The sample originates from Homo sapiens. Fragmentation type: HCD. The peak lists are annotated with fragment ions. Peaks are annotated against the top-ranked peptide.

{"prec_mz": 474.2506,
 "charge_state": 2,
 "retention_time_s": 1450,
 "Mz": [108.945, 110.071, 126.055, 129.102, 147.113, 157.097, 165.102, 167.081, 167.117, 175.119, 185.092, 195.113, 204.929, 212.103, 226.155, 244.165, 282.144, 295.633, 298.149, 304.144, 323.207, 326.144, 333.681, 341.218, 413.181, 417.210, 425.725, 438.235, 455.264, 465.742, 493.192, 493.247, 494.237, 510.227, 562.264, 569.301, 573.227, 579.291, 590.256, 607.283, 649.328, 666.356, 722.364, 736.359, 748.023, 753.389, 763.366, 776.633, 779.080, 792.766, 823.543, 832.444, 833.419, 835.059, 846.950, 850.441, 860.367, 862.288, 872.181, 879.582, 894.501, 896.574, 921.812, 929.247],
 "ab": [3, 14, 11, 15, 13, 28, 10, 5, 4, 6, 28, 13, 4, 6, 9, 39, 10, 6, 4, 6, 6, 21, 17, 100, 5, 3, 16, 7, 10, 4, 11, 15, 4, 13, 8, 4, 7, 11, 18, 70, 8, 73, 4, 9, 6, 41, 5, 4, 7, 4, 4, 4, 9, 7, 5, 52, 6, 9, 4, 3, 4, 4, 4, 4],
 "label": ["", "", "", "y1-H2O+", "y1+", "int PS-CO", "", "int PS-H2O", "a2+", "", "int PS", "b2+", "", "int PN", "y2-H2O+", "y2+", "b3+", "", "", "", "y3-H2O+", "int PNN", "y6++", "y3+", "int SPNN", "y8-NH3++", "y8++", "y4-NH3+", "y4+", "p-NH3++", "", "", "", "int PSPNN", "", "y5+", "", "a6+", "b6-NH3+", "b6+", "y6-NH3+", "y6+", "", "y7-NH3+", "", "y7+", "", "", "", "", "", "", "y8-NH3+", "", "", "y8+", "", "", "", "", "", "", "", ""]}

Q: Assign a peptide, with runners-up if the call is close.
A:
1. PPSPNNPPK | 99%

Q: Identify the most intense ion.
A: m/z 341.218, ion y3+, the last 3 residues (PPK), charge 1+.

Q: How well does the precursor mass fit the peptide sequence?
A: The expected m/z is 474.2509, making the error -0.6 ppm.